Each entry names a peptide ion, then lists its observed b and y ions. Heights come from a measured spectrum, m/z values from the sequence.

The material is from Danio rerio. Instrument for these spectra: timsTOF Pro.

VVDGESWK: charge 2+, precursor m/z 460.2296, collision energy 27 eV
333.192|1798(y2) 420.224|2456(y3) 549.267|1666(y4)
606.288|3071(y5) 721.315|9999(y6) 820.384|4299(y7)

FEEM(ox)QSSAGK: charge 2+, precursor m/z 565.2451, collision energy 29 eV
275.171|4138(y3) 277.118|9999(b2) 362.203|1034(y4)
406.161|2873(b3) 449.235|5058(y5) 553.196|3794(b4)
577.294|5746(y6) 681.255|3447(b5) 724.329|4482(y7)
853.372|4138(y8) 855.319|5288(b7) 982.415|1379(y9)

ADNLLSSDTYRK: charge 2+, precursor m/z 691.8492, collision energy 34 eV
301.114|9999(b3) 303.214|7538(y2) 414.198|9535(b4)
466.277|3537(y3) 527.282|5537(b5) 567.325|3845(y4)
614.314|8305(b6) 682.352|3691(y5) 769.384|1999(y6)
856.416|5385(y7) 969.500|6767(y8) 1082.584|5693(y9)

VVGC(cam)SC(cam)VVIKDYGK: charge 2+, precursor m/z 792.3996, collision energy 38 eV
199.144|1390(b2) 204.134|1121(y2) 256.166|2871(b3)
367.198|9999(y3) 416.196|2690(b4) 482.225|9281(y4)
503.228|852(b5) 610.320|7802(y5) 663.259|5649(b6)
723.404|8383(y6) 762.327|4126(b7) 822.472|2466(y7)
861.396|1838(b8) 921.540|986(y8) 974.480|2690(b9)
1081.571|986(y9) 1102.575|942(b10) 1168.603|1659(y10)
1217.602|986(b11) 1385.655|942(y12)

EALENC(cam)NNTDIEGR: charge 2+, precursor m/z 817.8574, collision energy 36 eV
201.087|3933(b2) 232.140|2359(y2) 314.171|2247(b3)
361.183|9774(y3) 443.214|1124(b4) 474.267|3820(y4)
557.257|4045(b5) 589.294|6181(y5) 690.342|9999(y6)
717.287|5507(b6) 804.385|6630(y7) 831.330|4943(b7)
918.428|6069(y8) 945.373|3034(b8) 1078.458|1236(y9)
1161.448|2359(b10) 1192.501|2359(y10) 1321.544|3147(y11)

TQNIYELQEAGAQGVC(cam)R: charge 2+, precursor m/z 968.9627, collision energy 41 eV
230.114|5400(b2) 335.150|7358(y2) 344.156|5746(b3)
434.218|4253(y3) 457.241|6323(b4) 491.239|3562(y4)
619.298|9999(y5) 620.304|8622(b5) 690.335|5288(y6)
747.357|4482(y7) 749.346|4941(b6) 818.394|5864(y8)
862.430|2069(b7) 947.436|5629(y9) 1075.495|7358(y10)
1119.532|1149(b9) 1188.579|2069(y11) 1190.569|1149(b10)
1247.590|3908(b11) 1317.622|1149(y12) 1318.627|3217(b12)
1446.686|5288(b13) 1480.685|4711(y13)

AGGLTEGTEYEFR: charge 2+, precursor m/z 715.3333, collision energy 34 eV
299.171|8378(b4) 322.187|5136(y2) 400.219|6078(b5)
451.230|5541(y3) 614.293|6757(y4) 687.331|1756(b8)
743.336|9999(y5) 844.384|2702(y6) 901.405|6889(y7)
1030.448|4594(y8) 1131.495|5000(y9)

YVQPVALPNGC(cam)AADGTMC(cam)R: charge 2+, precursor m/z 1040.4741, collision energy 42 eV
263.139|1777(b2) 335.150|1000(y2) 391.198|4834(b3)
466.190|3056(y3) 488.250|1777(b4) 567.238|1777(y4)
587.319|2333(b5) 624.259|1389(y5) 658.356|2221(b6)
739.286|1278(y6) 771.440|9999(b7) 810.323|1666(y7)
868.493|611(b8) 881.360|1888(y8) 982.536|2666(b9)
1039.557|500(b10) 1041.391|1055(y9) 1098.412|666(y10)
1212.455|1166(y11) 1309.508|1666(y12) 1422.592|1166(y13)